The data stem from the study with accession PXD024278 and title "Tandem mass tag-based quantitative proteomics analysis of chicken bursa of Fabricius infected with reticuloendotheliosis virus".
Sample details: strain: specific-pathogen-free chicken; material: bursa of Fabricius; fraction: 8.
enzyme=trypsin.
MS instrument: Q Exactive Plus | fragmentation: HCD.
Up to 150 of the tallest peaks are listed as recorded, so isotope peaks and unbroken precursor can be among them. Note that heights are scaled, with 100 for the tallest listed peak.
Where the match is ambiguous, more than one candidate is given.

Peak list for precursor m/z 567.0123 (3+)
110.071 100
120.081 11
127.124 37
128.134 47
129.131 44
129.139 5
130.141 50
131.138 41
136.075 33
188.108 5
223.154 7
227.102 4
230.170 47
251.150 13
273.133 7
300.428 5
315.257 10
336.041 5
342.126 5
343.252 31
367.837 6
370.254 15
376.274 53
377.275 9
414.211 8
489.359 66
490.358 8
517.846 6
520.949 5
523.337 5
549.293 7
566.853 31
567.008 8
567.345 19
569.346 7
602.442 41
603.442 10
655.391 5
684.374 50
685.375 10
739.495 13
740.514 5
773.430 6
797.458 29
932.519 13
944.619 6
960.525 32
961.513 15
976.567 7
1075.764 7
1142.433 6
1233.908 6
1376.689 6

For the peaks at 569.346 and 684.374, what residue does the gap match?
They sit 115.028 apart, and that matches aspartate (D) (residue mass 115.027).

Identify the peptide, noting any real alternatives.
[TMT6plex]-LPEDLYHLIK[TMT6plex] 0.99

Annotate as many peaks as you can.
376.274 y1 | 489.359 y2 | 602.442 y3 | 739.495 y4 | 370.254 y4(2+) | 343.252 b1 | 569.346 b3 | 684.374 b4 | 797.458 b5 | 960.525 b6 | 549.293 b7(2+) | 315.257 a1 | 567.008 precursor(3+) | 223.154 internal HL-CO | 227.102 internal PE | 251.150 internal HL | 342.126 internal PED | 414.211 internal LYH | 110.071 immonium H | 136.075 immonium Y | 230.170 whole tag | 127.124 reporter ion | 128.134 reporter ion | 129.131 reporter ion | 129.139 reporter ion | 130.141 reporter ion | 131.138 reporter ion | 377.275 y1 isotope | 490.358 y2 isotope | 603.442 y3 isotope | 685.375 b4 isotope

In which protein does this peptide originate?
Small ribosomal subunit protein uS15 (RPS13, Q6ITC7), residues 84 to 93.

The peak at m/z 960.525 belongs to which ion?
mz=960.525; ion=b6; description=the first 6 residues (LPEDLY), charge 1+